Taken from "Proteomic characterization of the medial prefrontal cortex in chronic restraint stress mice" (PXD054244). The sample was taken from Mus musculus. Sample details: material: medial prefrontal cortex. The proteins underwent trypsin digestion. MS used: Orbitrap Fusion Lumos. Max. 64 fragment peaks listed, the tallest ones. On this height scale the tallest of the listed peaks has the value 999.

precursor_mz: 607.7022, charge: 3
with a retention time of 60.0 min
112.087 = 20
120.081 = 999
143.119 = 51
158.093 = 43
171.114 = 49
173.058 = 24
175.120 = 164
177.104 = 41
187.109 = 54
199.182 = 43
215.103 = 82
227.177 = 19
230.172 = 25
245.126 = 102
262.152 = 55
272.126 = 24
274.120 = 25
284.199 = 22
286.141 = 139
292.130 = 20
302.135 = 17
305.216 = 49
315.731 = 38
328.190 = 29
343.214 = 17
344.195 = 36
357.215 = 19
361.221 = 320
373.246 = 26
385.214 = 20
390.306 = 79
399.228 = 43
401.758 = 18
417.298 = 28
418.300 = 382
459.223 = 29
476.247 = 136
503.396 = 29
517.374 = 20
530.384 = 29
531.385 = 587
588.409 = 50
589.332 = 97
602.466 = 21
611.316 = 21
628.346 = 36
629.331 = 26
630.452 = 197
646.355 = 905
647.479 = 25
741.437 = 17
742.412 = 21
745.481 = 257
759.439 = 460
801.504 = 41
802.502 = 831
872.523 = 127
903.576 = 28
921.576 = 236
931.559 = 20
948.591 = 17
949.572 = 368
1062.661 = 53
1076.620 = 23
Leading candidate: [TMTpro]-LLVDGFLLGIDVSR 99%
PTMs: a TMTpro tag on the N-terminus | Molecular formula: C78[13C]7H142N18[15N]2O23 | Calculated monoisotopic mass: 1820.0732 Da | Explained intensity: 93% | Bond coverage: 13 of 13 | From protein: Rho GTPase-activating protein 35 (Arhgap35, Q91YM2) | Protein's organism: Mus musculus | Precursor neutral mass: 1820.085 Da
Fragment matches:
120.081 → imm F
646.355 → y6
802.502 → b5
531.385 → b2
759.439 → y7
418.300 → b1
949.572 → b6
361.221 → y3
745.481 → b4
921.576 → a6
630.452 → b3
175.120 → y1
286.141 → internal-GID
476.247 → y4
872.523 → y8
245.126 → y2-17
589.332 → y5
215.103 → internal-VD
390.306 → a1
262.152 → y2
187.109 → internal-VS
1062.661 → b7
143.119 → internal-LG-28
171.114 → internal-LG
305.216 → whole tag
399.228 → internal-LGID
199.182 → internal-LL-28
158.093 → y1-17
344.195 → y3-17
628.346 → y6-18
328.190 → internal-LVD
459.223 → y4-17
629.331 → y6-17
173.058 → internal-DG
272.126 → internal-VDG
1076.620 → y10
284.199 → internal-LLG
742.412 → y7-17
112.087 → imm R-17
931.559 → b6-18
227.177 → internal-LL
343.214 → y3-18
302.135 → internal-DVS